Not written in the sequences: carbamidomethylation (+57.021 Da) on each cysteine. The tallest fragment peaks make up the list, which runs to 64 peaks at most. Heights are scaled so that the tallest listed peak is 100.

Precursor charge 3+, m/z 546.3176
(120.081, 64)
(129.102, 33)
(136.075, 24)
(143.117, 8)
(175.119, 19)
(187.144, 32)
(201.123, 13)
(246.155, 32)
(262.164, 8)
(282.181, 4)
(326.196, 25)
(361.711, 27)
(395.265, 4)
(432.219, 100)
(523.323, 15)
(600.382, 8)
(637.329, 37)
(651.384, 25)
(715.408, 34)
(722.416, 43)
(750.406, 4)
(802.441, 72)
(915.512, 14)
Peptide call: PLALQQALSGLIGEAR [0.99]
Elemental formula: C72H125N21O22
Bond coverage: 10 of 15
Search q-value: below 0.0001
From protein: Methyltransferase (PP_0511, A0A140FVZ2)
Measured neutral mass: 1635.931 Da
Order not fixed by the main ion series: P1-A3, G10-I12, G13-E14
Ions assigned:
(120.081, 64) <n/a>
(129.102, 33) <n/a>
(136.075, 24) <n/a>
(143.117, 8) <n/a>
(175.119, 19) <y1>
(187.144, 32) <n/a>
(201.123, 13) <LS internal>
(246.155, 32) <y2>
(262.164, 8) <n/a>
(282.181, 4) <b3>
(326.196, 25) <n/a>
(361.711, 27) <n/a>
(395.265, 4) <b4>
(432.219, 100) <y4>
(523.323, 15) <b5>
(600.382, 8) <n/a>
(637.329, 37) <n/a>
(651.384, 25) <b6>
(715.408, 34) <y7>
(722.416, 43) <b7>
(750.406, 4) <n/a>
(802.441, 72) <y8>
(915.512, 14) <n/a>

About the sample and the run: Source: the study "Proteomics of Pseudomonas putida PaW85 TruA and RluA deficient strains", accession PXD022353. Taxonomy: Pseudomonas putida KT2440. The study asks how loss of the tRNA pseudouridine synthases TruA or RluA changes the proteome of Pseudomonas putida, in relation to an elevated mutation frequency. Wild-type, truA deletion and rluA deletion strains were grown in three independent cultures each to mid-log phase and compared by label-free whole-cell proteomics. Experimental condition: strain: PaW85 (KT2440 isogenic); material: whole cells; genotype: rluA deletion; medium: M9 glucose + casamino acids; time: mid-log phase. Enzyme: trypsin. The instrument in this experiment was LTQ Orbitrap XL.